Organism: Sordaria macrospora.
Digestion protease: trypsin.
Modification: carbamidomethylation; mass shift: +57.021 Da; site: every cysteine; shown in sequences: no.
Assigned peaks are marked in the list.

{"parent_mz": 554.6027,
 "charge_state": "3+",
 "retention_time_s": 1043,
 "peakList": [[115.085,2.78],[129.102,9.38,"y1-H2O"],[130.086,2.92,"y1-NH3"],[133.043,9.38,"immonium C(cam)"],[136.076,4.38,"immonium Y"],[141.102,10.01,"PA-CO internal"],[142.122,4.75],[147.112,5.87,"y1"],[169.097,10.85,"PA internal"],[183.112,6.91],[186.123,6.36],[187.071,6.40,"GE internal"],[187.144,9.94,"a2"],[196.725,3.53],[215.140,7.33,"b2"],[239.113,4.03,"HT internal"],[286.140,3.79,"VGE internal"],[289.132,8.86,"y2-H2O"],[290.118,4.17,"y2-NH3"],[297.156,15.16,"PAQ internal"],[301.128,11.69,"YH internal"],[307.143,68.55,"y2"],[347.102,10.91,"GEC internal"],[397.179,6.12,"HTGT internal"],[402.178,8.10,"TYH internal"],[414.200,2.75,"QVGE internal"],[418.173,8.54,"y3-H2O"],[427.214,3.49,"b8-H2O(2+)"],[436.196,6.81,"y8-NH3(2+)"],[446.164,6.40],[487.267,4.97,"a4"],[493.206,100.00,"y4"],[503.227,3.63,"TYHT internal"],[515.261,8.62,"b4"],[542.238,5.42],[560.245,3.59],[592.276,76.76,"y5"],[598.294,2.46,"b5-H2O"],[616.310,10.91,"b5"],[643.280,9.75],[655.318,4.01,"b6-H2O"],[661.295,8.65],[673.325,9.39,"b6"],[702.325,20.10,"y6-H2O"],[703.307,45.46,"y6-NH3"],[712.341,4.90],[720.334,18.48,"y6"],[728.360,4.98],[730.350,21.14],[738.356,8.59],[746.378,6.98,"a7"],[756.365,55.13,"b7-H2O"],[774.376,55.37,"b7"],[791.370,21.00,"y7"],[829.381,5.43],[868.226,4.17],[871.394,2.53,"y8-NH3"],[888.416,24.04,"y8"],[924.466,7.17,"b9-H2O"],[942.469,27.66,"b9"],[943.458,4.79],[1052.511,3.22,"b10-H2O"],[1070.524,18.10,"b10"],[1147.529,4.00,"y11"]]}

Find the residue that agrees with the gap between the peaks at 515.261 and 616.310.
For a gap of 101.049, the match is threonine (T), with residue mass 101.048.

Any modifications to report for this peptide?
No modifications to list.

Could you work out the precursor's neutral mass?
The value is 1660.786 Da, the product of (m/z − 1.00728) and 3.

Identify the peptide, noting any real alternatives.
1. ITYHTGTPAQVGECK [high]

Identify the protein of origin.
GH16 domain-containing protein (SMACR_04040, A0A8S8ZRT2), residues 160 to 174.